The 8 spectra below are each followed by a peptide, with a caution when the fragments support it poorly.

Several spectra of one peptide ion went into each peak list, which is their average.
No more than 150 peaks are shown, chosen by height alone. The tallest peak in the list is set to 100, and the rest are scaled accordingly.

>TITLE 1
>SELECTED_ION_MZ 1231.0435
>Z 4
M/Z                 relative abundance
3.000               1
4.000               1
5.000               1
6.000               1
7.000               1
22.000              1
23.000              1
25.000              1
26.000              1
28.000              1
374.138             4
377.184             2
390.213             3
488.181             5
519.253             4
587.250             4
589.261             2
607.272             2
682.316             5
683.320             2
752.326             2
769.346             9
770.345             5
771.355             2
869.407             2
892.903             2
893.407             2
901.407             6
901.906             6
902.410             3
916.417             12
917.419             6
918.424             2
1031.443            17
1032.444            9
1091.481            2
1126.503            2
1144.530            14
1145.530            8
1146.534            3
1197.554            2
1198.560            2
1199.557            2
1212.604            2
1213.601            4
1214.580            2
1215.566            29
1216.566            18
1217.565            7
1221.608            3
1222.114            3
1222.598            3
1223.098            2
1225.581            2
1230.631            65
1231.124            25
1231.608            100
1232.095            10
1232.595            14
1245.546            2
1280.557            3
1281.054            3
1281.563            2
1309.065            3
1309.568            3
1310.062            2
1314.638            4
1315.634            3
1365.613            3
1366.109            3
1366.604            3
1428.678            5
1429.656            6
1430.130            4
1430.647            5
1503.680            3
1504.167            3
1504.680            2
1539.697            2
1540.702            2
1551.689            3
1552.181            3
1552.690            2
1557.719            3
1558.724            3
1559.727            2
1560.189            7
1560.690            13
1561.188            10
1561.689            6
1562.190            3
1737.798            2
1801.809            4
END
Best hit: FQTTEYPTYKHDTSDYGFSYGAGLQFN[Deamidated]PM[Oxidation]ENVALDFSYEQSR, probability 0.90
Elemental formula: C221H306N52O75S | From protein: Outer membrane protein X (ompX, P0A917)
Explained peaks: int. PM[Oxidation]E = 374.138, b3 = 377.184, y3 = 390.213, int. PM[Oxidation]EN = 488.181, y4 = 519.253, int. PM[Oxidation]ENV = 587.250, b5-18 = 589.261, b5 = 607.272, y5 = 682.316, y5+i = 683.320, b6-18 = 752.326, y6 = 769.346, y6+i = 770.345, y6+2i = 771.355, y15-64^2 = 869.407, y15-17^2 = 892.903, y15-17^2+i = 893.407, y15^2 = 901.407, y15^2+i = 901.906, y15^2+2i = 902.410, y7 = 916.417, y7+i = 917.419, y7+2i = 918.424, y8 = 1031.443, y8+i = 1032.444, b18^2 = 1091.481, y9 = 1144.530, y9+i = 1145.530, y9+2i = 1146.534, y10-18 = 1197.554, y10-18+i = 1198.560, y10-18+2i = 1199.557, y10 = 1215.566, y10+i = 1216.566, y10+2i = 1217.565, b22^2 = 1280.557, b22^2+i = 1281.054, b22^2+2i = 1281.563, b23^2 = 1309.065, b23^2+i = 1309.568, b23^2+2i = 1310.062, y11 = 1314.638, y11+i = 1315.634, b24^2 = 1365.613, b24^2+i = 1366.109, b24^2+2i = 1366.604, y12 = 1428.678, y13-18 = 1539.697, y13-18+i = 1540.702, b27-18^2 = 1551.689, b27-18^2+i = 1552.181, b27-18^2+2i = 1552.690, y13 = 1557.719, y13+i = 1558.724, y13+2i = 1559.727, y15-64 = 1737.798, y15 = 1801.809

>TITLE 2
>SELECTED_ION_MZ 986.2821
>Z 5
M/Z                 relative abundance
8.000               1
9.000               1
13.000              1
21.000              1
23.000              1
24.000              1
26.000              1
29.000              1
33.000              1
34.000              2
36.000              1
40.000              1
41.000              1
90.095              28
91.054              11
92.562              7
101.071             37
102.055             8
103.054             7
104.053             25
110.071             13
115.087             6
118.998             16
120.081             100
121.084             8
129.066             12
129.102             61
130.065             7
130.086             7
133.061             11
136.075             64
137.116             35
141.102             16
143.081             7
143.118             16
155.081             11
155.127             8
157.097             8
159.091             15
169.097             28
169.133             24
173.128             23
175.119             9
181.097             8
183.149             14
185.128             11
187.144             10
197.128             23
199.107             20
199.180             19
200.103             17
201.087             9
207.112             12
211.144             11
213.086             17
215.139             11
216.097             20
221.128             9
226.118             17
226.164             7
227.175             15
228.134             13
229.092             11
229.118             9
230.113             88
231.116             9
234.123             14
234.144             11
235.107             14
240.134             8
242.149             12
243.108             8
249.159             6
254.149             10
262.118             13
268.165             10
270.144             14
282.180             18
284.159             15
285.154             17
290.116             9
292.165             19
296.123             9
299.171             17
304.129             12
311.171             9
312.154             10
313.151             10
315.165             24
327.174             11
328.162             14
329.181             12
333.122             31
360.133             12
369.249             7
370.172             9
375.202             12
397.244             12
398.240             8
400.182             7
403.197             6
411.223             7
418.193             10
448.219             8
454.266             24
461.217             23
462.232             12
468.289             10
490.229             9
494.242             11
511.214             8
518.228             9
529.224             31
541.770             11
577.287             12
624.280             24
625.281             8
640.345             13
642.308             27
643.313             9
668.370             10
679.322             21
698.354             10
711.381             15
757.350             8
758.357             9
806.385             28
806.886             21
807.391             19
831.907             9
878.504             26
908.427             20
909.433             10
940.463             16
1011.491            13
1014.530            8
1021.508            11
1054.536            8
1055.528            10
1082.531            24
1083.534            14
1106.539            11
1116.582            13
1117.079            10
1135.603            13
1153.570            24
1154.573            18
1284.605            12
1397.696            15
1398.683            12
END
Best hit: GAANDLRNQAAAMGGNVIYGISSPSQGMLSSFVPTDSQIIGQVYKCPN, probability 0.90
Elemental formula: C211H336N60O70S3 | From protein: Uncharacterized protein YjeI (yjeI, P0AF70)
Explained peaks: a2 = 101.071, immonium M = 104.053, immonium F = 120.081, immonium F+i = 121.084, b2 = 129.066, y1 = 133.061, immonium Y = 136.075, b3 = 200.103, y2-17 = 213.086, int. GGN = 229.092, y2 = 230.113, y2+i = 231.116, int. GQV = 285.154, int. IGQ = 299.171, y5-17^2 = 304.129, int. SQI-18 = 311.171, int. PSQ = 313.151, int. GGNV = 328.162, int. SQI = 329.181, y3 = 333.122, int. MGGN = 360.133, int. PSQG = 370.172, int. IGQV = 398.240, int. SPSQ = 400.182, int. GQVY = 448.219, y4 = 461.217, int. VYKC = 494.242, int. PTDSQ = 529.224, b11^2 = 541.770, b12^2 = 577.287, y5 = 624.280, y5+i = 625.281, int. PTDSQI = 642.308, int. PTDSQI+i = 643.313, b7 = 698.354, b17^2 = 806.385, b17^2+i = 806.886, b17^2+2i = 807.391, y15^2 = 831.907, y8 = 908.427, y8+i = 909.433, b9 = 940.463, b10 = 1011.491, y9 = 1021.508, a11 = 1054.536, a11+i = 1055.528, b11 = 1082.531, b11+i = 1083.534, b12 = 1153.570, b12+i = 1154.573, b13 = 1284.605

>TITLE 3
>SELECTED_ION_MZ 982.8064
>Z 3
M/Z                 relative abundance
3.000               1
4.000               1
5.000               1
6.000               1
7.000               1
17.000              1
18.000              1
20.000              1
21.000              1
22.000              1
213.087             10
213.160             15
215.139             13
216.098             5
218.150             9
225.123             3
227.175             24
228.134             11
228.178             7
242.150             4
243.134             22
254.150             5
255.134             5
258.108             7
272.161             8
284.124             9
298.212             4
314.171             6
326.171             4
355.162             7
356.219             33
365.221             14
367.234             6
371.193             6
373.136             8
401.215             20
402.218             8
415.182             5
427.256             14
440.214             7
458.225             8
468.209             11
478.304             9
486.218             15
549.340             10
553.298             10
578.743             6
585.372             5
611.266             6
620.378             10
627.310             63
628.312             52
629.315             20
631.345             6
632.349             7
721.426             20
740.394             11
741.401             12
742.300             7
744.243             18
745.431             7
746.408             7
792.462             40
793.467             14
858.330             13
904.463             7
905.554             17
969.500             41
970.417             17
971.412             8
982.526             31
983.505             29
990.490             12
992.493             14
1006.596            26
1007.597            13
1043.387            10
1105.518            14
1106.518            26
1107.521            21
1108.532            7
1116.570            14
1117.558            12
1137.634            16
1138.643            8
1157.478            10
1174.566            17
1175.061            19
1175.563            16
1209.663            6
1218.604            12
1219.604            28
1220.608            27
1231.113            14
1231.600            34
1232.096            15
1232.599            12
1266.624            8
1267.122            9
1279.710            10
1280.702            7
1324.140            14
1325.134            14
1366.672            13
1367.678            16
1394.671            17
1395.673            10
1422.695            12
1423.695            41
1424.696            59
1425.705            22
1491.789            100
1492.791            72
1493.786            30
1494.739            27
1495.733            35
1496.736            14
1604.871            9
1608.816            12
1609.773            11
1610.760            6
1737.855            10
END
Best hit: GELN[Deamidated]AIDMDMNHIPDAAMTIATAALFAK, probability 0.99
Elemental formula: C127H204N32O42S3 | From protein: 3-phosphoshikimate 1-carboxyvinyltransferase (aroA, P0A6D3)
Explained peaks: y2 = 218.150, int. DAA = 258.108, a3 = 272.161, int. PDA = 284.124, int. IPD = 326.171, int. PDAA = 355.162, y3 = 365.221, b4 = 415.182, a5 = 458.225, b5-18 = 468.209, y4 = 478.304, b5 = 486.218, y5 = 549.340, y6 = 620.378, y13-18^2 = 631.345, y7 = 721.426, y15^2 = 746.408, y8 = 792.462, y8+i = 793.467, y9 = 905.554, y10 = 1006.596, y10+i = 1007.597, y11 = 1137.634, y11+i = 1138.643, y22^2 = 1174.566, y22^2+i = 1175.061, y22^2+2i = 1175.563, y23^2 = 1231.113, y23^2+i = 1231.600, y23^2+2i = 1232.096, y23^2+3i = 1232.599, y24^2 = 1266.624, y24^2+i = 1267.122, y13 = 1279.710, y13+i = 1280.702, y25^2 = 1324.140, y15 = 1491.789, y15+i = 1492.791, y15+2i = 1493.786, y16 = 1604.871

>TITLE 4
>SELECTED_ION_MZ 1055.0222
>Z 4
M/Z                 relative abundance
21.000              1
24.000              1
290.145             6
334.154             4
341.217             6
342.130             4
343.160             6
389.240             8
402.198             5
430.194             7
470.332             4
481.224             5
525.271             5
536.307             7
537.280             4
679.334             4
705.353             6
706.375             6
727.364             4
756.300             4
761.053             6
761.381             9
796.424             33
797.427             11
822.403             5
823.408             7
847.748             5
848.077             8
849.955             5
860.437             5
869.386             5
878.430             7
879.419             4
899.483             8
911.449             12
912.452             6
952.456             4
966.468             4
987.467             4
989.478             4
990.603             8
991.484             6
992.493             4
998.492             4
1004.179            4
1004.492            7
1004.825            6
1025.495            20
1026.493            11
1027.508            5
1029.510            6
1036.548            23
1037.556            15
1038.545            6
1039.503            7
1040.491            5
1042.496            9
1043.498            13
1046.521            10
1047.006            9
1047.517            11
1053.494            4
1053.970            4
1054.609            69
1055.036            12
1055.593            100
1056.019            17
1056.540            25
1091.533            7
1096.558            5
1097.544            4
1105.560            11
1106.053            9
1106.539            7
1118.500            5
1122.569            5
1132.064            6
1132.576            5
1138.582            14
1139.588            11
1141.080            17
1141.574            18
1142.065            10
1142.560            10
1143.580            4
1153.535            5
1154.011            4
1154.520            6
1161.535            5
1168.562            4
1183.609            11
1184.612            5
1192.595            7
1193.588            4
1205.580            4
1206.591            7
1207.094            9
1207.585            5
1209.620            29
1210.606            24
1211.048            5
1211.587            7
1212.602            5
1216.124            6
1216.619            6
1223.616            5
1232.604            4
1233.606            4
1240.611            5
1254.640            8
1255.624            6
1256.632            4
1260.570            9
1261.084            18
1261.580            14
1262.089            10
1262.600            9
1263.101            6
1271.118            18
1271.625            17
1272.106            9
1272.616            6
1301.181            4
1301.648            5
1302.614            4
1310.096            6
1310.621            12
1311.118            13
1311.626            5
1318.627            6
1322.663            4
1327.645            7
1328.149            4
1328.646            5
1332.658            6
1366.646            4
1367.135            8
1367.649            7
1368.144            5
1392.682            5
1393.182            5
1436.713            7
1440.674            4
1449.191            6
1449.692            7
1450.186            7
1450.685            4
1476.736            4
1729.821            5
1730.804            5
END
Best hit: E[Glu->pyro-Glu]TC[Carbamidomethyl]HEVLKELGTKDDLLEVAM[Oxidation]ELENIALNDPYFIEK, probability 0.90
Elemental formula: C186H294N44O63S2 | From protein: Citrate synthase (gltA, P0ABH7)
Explained peaks: int. LND = 343.160, y3 = 389.240, int. GTKD = 402.198, b8-18^2 = 481.224, y4 = 536.307, y6 = 796.424, y6+i = 797.427, b15^2 = 869.386, y7 = 911.449, y7+i = 912.452, y17-18^2 = 1004.492, y8 = 1025.495, y8+i = 1026.493, y8+2i = 1027.508, b18^2 = 1047.006, b18^2+i = 1047.517, b19^2 = 1096.558, b20^2 = 1132.064, b20^2+i = 1132.576, y9 = 1138.582, y9+i = 1139.588, y10-17 = 1192.595, y10-17+i = 1193.588, b21^2 = 1205.580, y10 = 1209.620, y10+i = 1210.606, y21^2 = 1240.611, b11-18 = 1260.570, b22-18^2 = 1261.084, b22-18^2+i = 1261.580, b22-18^2+2i = 1262.089, b22-18^2+3i = 1262.600, y11 = 1322.663, y12 = 1436.713

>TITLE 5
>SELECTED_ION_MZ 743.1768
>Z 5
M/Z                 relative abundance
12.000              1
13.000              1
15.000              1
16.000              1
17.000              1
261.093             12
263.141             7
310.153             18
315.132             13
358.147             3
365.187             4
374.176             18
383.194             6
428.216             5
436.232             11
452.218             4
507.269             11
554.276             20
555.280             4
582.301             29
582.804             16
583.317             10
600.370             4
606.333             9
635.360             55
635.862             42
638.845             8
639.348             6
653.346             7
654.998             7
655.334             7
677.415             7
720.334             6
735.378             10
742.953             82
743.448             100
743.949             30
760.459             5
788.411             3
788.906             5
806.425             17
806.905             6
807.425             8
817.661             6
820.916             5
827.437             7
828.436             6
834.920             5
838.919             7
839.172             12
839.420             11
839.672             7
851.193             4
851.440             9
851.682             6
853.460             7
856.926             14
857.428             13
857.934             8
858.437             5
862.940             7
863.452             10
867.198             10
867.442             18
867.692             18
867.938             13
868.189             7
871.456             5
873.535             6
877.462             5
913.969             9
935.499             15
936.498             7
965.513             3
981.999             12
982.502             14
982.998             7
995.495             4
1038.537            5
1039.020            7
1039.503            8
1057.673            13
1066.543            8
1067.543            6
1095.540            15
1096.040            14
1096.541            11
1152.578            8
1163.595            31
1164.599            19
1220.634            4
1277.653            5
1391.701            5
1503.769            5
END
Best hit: FVLSN[Deamidated]GHGSM[Oxidation]LIYSLLHLTGYDLPMEELKNFR, probability 0.90
Elemental formula: C169H259N41O49S2 | From protein: Transketolase 1 (tktA, P27302)
Explained peaks: int. PME = 358.147, y3 = 436.232, y9^2 = 582.301, y9^2+i = 582.804, y10^2 = 638.845, y10^2+i = 639.348, y16^3 = 654.998, y16^3+i = 655.334, y5 = 677.415, y21^3 = 851.440, y14^2 = 856.926, y14^2+i = 857.428, y14^2+2i = 857.934, y14^2+3i = 858.437, y7 = 935.499, y7+i = 936.498, y16^2 = 981.999, y16^2+i = 982.502, y16^2+2i = 982.998, y17^2 = 1038.537, y8 = 1066.543, y8+i = 1067.543, b11-64 = 1096.541, b21-17^2 = 1152.578, y9 = 1163.595, y9+i = 1164.599, y11 = 1391.701

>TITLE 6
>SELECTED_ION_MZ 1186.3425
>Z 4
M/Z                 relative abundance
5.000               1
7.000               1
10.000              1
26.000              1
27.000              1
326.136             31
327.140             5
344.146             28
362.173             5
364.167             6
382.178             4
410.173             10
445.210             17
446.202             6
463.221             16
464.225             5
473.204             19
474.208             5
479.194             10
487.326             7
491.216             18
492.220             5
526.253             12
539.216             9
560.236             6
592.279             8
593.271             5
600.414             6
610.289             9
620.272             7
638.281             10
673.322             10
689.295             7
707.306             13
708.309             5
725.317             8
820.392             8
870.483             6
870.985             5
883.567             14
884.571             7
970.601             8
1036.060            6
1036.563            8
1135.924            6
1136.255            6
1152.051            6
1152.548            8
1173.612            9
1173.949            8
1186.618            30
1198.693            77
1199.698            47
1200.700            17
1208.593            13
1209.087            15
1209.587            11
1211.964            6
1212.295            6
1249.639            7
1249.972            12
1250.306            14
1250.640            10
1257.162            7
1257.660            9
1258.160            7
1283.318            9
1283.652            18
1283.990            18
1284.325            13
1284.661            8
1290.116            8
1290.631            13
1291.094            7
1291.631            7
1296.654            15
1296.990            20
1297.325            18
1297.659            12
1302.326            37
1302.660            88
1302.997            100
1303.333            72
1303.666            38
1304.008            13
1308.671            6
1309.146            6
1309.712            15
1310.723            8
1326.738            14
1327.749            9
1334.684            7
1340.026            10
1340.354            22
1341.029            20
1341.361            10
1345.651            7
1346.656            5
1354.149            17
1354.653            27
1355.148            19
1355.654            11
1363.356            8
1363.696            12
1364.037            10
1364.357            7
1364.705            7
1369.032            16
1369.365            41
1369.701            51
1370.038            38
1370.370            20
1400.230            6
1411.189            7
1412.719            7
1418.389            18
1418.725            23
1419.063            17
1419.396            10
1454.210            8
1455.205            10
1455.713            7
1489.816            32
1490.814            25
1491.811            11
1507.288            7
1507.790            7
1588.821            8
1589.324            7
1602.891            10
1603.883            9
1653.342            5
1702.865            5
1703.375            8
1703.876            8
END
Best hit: EVDFFSIGTNDLTQYTLAVDRGNDMISHLYQPMSPSVLNLIK, probability 0.90
Elemental formula: C211H329N53O67S2 | From protein: Phosphoenolpyruvate-protein phosphotransferase (ptsI, P08839)
Explained peaks: b3-18 = 326.136, b3-18+i = 327.140, b3 = 344.146, int. VDF = 362.173, int. FFS-18 = 364.167, int. FFS = 382.178, int. DFF = 410.173, a4 = 463.221, a4+i = 464.225, b4-18 = 473.204, int. NDMI = 474.208, y4 = 487.326, b4 = 491.216, b4+i = 492.220, y5 = 600.414, a5 = 610.289, b5-18 = 620.272, b5 = 638.281, b6-18 = 707.306, b6-18+i = 708.309, b6 = 725.317, b7-18 = 820.392, y15^2 = 870.483, y15^2+i = 870.985, y8 = 883.567, y8+i = 884.571, y9 = 970.601, y18^2 = 1036.060, y18^2+i = 1036.563, y11 = 1198.693, y11+i = 1199.698, y11+2i = 1200.700, y33^3 = 1249.639, y33^3+i = 1249.972, y33^3+2i = 1250.306, y33^3+3i = 1250.640, y22^2 = 1257.162, y22^2+i = 1257.660, y22^2+2i = 1258.160, y34^3 = 1283.318, y34^3+i = 1283.652, y34^3+2i = 1283.990, y34^3+3i = 1284.325, y35^3 = 1302.326, y35^3+i = 1302.660, y35^3+2i = 1302.997, y35^3+3i = 1303.333, y12-17 = 1309.712, y12-17+i = 1310.723, y12 = 1326.738, y12+i = 1327.749, y36^3 = 1340.026, y36^3+i = 1340.354, y37^3 = 1369.032, y37^3+i = 1369.365, y37^3+2i = 1369.701, y37^3+3i = 1370.038, y13 = 1489.816, y13+i = 1490.814, y13+2i = 1491.811, y14 = 1602.891, y14+i = 1603.883, y30^2 = 1702.865, y30^2+i = 1703.375, y30^2+2i = 1703.876

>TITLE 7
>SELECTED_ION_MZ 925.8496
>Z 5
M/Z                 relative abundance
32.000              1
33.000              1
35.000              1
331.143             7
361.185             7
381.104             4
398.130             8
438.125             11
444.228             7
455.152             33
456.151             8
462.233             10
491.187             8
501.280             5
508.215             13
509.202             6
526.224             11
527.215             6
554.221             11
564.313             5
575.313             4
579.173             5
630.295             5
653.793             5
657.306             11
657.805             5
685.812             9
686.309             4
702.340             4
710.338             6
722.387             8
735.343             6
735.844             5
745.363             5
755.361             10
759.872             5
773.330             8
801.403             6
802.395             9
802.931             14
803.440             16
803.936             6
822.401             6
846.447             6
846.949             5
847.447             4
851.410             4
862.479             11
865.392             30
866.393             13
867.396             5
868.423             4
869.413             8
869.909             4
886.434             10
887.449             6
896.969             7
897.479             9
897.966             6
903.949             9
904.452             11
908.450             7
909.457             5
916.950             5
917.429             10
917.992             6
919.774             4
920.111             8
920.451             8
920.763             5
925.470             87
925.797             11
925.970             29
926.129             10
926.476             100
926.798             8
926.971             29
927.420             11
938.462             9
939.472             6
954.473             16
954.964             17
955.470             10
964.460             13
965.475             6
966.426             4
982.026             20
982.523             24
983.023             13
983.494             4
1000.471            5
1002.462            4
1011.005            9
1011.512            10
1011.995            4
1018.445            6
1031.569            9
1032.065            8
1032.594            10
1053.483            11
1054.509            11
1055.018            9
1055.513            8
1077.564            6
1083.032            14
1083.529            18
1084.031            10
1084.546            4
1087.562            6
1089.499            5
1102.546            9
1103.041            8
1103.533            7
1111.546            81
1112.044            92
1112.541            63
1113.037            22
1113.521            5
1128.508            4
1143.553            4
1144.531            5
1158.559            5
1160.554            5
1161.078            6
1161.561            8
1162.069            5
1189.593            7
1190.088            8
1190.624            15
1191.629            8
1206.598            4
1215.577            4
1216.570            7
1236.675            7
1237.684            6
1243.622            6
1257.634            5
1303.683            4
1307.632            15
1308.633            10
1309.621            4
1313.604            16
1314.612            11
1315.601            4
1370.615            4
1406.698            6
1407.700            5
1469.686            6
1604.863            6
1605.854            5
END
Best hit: EVC[Carbamidomethyl]EVVHQFGGQVYLDGANM[Oxidation]N[Deamidated]AQVGITSPGFIGADVSHLNLHK, probability 0.45; EVC[Carbamidomethyl]EVVHQFGGQVYLDGAN[Deamidated]M[Oxidation]NAQVGITSPGFIGADVSHLNLHK, probability 0.45
Same sequence; the site is what is uncertain.
From protein: Glycine dehydrogenase (decarboxylating) (gcvP, P33195)
Explained peaks (first sequence): b12^2 = 685.812, b12^2+i = 686.309, b13^2 = 735.343, b13^2+i = 735.844, y15^2 = 802.931, y15^2+i = 803.440, y15^2+2i = 803.936, y16^2 = 846.447, y16^2+i = 846.949, y16^2+2i = 847.447, y17^2 = 896.969, y17^2+i = 897.479, y17^2+2i = 897.966, y19^2 = 982.026, y19^2+i = 982.523, y19^2+2i = 983.023, y20^2 = 1031.569, y20^2+i = 1032.065, b9 = 1128.508, y11 = 1190.624, y11+i = 1191.629, y35^3 = 1215.577, b12 = 1370.615, b13 = 1469.686, y15 = 1604.863, y15+i = 1605.854

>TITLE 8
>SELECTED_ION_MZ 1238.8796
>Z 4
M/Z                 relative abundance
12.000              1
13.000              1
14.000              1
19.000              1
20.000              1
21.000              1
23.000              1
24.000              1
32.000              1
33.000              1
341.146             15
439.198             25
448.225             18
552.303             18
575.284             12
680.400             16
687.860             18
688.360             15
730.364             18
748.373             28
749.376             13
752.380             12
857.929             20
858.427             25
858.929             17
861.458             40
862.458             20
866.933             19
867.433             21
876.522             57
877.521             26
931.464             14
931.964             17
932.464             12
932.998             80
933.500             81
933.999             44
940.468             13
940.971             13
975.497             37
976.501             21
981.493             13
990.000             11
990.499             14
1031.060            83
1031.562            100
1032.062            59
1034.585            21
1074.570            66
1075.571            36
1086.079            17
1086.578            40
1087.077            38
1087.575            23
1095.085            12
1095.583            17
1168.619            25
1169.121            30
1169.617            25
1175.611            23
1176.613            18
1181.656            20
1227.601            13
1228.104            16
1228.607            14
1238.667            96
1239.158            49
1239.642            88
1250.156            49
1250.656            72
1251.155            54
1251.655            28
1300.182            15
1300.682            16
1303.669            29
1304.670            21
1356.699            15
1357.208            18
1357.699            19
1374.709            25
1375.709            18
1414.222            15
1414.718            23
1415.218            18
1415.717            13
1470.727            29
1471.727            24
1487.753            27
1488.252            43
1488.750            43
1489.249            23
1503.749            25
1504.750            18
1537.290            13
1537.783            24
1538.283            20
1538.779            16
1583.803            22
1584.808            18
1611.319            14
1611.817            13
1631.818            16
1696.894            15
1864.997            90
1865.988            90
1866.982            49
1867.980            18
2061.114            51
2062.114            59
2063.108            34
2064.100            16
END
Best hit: GGHPVNSVLNVTQAEQTFVFDNVYFQPVPALLC[Carbamidomethyl]EFSAPVKLEYK, probability 0.99
Elemental formula: C229H343N55O66S | From protein: Aminopeptidase N (pepN, P04825)
Explained peaks: int. YFQ = 439.198, b5 = 448.225, y4 = 552.303, y5 = 680.400, b14^2 = 687.860, b14^2+i = 688.360, b8-18 = 730.364, b8 = 748.373, b8+i = 749.376, b15^2 = 752.380, b17-18^2 = 857.929, b17-17^2 = 858.427, b17-17^2+i = 858.929, b9 = 861.458, b9+i = 862.458, b17^2 = 866.933, b17^2+i = 867.433, y7 = 876.522, y7+i = 877.521, b18-18^2 = 931.464, b18-17^2 = 931.964, b18-17^2+i = 932.464, y16^2 = 932.998, y16^2+i = 933.500, y16^2+2i = 933.999, b18^2 = 940.468, b18^2+i = 940.971, b10 = 975.497, b10+i = 976.501, b19-17^2 = 981.493, b19^2 = 990.000, b19^2+i = 990.499, y18^2 = 1031.060, y18^2+i = 1031.562, y18^2+2i = 1032.062, y9 = 1034.585, b11 = 1074.570, b11+i = 1075.571, y19-18^2 = 1086.079, y19-17^2 = 1086.578, y19-17^2+i = 1087.077, y19-17^2+2i = 1087.575, y19^2 = 1095.085, y19^2+i = 1095.583, y20^2 = 1168.619, y20^2+i = 1169.121, y20^2+2i = 1169.617, b12 = 1175.611, b12+i = 1176.613, y10 = 1181.656, b23^2 = 1227.601, b23^2+i = 1228.104, b23^2+2i = 1228.607, y21^2 = 1250.156, y21^2+i = 1250.656, y21^2+2i = 1251.155, y21^2+3i = 1251.655, b13 = 1303.669, b13+i = 1304.670, y23^2 = 1356.699, y23^2+i = 1357.208, y23^2+2i = 1357.699, b14 = 1374.709, b14+i = 1375.709, y24^2 = 1414.222, y24^2+i = 1414.718, y24^2+2i = 1415.218, y24^2+3i = 1415.717, y12 = 1470.727, y12+i = 1471.727, y25^2 = 1487.753, y25^2+i = 1488.252, y25^2+2i = 1488.750, y25^2+3i = 1489.249, b15 = 1503.749, b15+i = 1504.750, y26^2 = 1537.290, y26^2+i = 1537.783, y26^2+2i = 1538.283, y26^2+3i = 1538.779, y13 = 1583.803, y13+i = 1584.808, b16 = 1631.818, y14 = 1696.894, y16 = 1864.997, y16+i = 1865.988, y16+2i = 1866.982, y16+3i = 1867.980, y18 = 2061.114, y18+i = 2062.114, y18+2i = 2063.108, y18+3i = 2064.100

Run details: The origin of the sample is Escherichia coli. Fragmentation type: HCD.